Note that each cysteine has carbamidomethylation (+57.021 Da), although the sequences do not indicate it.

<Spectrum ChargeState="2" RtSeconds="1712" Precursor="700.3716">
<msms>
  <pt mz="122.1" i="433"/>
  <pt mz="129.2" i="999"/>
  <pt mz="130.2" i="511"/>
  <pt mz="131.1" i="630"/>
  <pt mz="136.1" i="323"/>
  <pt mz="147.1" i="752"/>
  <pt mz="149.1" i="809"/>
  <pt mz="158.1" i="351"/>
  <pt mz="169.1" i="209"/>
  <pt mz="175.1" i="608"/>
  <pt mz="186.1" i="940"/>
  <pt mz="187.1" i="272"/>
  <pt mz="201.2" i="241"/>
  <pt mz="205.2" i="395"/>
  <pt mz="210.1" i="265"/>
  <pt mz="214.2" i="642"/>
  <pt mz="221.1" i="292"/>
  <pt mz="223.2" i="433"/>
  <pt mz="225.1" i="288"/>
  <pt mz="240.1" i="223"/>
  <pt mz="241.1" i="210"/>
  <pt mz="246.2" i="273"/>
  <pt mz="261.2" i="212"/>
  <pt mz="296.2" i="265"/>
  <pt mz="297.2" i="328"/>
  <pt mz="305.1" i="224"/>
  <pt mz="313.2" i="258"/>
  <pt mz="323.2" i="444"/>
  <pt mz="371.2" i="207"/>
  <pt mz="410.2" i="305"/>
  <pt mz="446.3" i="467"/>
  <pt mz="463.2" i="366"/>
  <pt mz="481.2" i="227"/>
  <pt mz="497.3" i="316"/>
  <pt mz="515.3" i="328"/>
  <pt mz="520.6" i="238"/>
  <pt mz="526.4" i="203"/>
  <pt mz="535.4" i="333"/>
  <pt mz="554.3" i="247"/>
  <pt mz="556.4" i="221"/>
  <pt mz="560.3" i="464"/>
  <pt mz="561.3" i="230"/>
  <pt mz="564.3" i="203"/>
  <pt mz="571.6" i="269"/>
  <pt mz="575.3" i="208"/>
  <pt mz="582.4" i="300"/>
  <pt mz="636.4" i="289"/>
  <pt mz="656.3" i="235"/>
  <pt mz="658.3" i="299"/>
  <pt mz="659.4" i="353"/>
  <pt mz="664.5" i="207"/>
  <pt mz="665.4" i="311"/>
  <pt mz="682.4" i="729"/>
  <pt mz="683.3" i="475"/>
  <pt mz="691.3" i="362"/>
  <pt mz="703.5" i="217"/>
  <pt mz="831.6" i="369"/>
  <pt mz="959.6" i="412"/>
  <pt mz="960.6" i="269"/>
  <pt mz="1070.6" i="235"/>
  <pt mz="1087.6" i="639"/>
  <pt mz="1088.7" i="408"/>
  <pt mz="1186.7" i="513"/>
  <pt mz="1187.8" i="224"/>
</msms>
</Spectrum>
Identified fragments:
y1: 175.1
a2: 186.1
b2: 214.2
y2: 246.2
b3-NH3: 296.2
b3: 313.2
y4: 446.3
y5: 575.3
parent-H2O++: 691.3
y6: 703.5
y7: 831.6
y8: 959.6
y8 13C: 960.6
y9-NH3: 1070.6
y9: 1087.6
y9 13C: 1088.7
y10: 1186.7
y10 13C: 1187.8
Best candidate: NVVQQQQESLAR
Confidence in the match: very strong
Modified residues: none
Chemical formula: C57H98N20O21
Monoisotopic mass: 1398.7215 Da
Bonds covered: 9 of 11
Protein match: Chaperone protein DNAJ, putative (Tb10.70.0170, Q38AU5)
Residues: 230-241
Organism: Trypanosoma brucei
Neutral mass: 1398.729 Da

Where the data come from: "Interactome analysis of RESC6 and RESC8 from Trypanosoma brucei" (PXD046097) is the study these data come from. The analysed material came from Trypanosoma brucei. Sample conditions: strain: procyclic form 29-13; material: mitochondrial extract; extract: streptavidin pulldown of biotinylated proteins; genotype: RESC8-TurboID, RESC14 RNAi. The enzyme used for digestion was trypsin. Peptides were fragmented with HCD and the spectra were recorded on Orbitrap Fusion Lumos. MS2 resolution: low (0.5 m/z tolerance).